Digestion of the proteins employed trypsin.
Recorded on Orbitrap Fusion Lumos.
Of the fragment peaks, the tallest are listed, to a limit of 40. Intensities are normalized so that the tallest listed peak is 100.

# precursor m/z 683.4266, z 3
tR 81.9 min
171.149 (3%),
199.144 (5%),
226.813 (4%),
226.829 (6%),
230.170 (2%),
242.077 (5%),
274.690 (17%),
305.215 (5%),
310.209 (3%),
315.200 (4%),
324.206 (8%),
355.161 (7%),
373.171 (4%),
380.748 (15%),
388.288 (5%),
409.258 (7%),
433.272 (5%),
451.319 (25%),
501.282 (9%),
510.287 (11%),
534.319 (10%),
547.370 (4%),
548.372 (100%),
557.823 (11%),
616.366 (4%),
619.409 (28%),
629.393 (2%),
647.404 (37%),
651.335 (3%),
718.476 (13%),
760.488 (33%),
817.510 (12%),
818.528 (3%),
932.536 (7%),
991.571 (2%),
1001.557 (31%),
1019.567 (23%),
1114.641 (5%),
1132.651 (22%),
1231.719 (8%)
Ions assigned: 451.32 is y1, 548.37 is y2, 274.69 is y2^2, 619.41 is y3, 310.21 is y3^2, 718.48 is y4, 433.27 is b1, 534.32 is b2, 647.40 is b3, 760.49 is b4, 817.51 is b5, 629.39 is b3-H2O, 1001.56 is b7-NH3, 1114.64 is b8-NH3, 171.15 is internal-VV-CO, 199.14 is internal-VV, 305.22 is whole tag
Sequence: [TMTpro]-QTLLGNSLVVVAPK[TMTpro] via the M+1 peak
Confidence: high, 85%
Alternatives: none close
Modifications: a TMTpro tag on the N-terminus and a TMTpro tag on K14
Theoretical neutral mass: 2046.2698 Da